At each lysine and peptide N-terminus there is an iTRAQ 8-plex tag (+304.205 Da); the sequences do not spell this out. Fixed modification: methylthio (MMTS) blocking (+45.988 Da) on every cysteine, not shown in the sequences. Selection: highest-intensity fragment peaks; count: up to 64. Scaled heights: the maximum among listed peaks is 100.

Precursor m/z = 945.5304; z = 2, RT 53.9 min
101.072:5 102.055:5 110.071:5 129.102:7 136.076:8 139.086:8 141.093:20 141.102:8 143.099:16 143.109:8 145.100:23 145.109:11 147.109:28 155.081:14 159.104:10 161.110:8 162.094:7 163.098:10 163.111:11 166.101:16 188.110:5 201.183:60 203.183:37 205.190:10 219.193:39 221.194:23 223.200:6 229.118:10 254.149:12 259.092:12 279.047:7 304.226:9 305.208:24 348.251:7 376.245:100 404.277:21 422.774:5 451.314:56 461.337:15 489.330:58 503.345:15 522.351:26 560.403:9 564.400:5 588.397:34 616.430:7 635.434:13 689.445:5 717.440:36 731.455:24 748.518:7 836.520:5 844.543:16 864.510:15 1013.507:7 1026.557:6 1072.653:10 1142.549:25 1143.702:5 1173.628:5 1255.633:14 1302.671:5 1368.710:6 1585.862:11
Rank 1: ALVEFCELLAK
Probability correct: 99%
Also possible: none found
Molecular formula: C72[13C]14H144N18[15N]2O22S2
Theoretical neutral mass: 1889.0616 Da
Precursor error: -8.1 ppm
Matched intensity: 45%
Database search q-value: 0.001
From protein: Cytosol aminopeptidase (lap3, A0A0V0XIQ8)
Location: 518-528
Species: Trichinella pseudospiralis
Order not shown by the fragments: none
Fragment annotation: 102.055 -> E immonium; 229.118 -> int VE; 279.047 -> int CE; 348.251 -> a1+; 376.245 -> b1+; 451.314 -> y1+; 461.337 -> a2+; 489.330 -> b2+; 522.351 -> y2+; 560.403 -> a3+; 588.397 -> b3+; 635.434 -> y3+; 689.445 -> a4+; 717.440 -> b4+; 748.518 -> y4+; 864.510 -> b5+; 1013.507 -> b6+; 1026.557 -> y6+; 1142.549 -> b7+; 1173.628 -> y7+; 1255.633 -> b8+; 1302.671 -> y8+; 1368.710 -> b9+

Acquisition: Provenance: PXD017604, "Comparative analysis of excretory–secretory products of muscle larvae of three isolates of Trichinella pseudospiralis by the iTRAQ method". The sample derives from Trichinella pseudospiralis. Enzyme: trypsin. Source instrument: Q Exactive.